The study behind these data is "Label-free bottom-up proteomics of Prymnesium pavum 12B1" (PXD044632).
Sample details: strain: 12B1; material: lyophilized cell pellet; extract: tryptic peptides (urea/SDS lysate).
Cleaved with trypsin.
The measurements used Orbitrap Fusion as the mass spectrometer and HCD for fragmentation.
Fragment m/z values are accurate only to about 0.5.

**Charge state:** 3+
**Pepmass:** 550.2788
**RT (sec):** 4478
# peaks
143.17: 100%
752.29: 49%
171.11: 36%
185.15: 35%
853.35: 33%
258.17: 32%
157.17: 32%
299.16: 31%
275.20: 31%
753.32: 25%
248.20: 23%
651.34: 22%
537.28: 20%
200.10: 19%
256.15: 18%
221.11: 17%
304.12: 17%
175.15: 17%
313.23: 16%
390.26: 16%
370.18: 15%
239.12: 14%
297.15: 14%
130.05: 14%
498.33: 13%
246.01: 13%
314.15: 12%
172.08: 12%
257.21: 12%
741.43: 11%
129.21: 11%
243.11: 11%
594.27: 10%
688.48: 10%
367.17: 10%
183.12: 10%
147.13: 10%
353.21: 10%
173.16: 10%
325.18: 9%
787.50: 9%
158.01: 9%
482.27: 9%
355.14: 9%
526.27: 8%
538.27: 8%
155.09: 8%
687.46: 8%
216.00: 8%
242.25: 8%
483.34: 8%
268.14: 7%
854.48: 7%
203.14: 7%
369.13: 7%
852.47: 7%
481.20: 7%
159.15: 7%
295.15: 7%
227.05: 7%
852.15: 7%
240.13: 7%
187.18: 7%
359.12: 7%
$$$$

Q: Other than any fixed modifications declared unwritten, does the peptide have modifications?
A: None to report.

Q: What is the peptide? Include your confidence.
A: GLQALANQTTNFDQK
P(correct): 99%

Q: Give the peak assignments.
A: {"130.05": "y1-NH3", "143.17": "a2", "147.13": "y1", "171.11": "b2", "258.17": "y2-NH3", "275.20": "y2", "299.16": "b3", "353.21": "b4-NH3", "370.18": "b4", "390.26": "y3", "537.28": "y4", "538.27": "y4 iso1", "651.34": "y5", "752.29": "y6", "753.32": "y6 iso1", "853.35": "y7", "854.48": "y7 iso1"}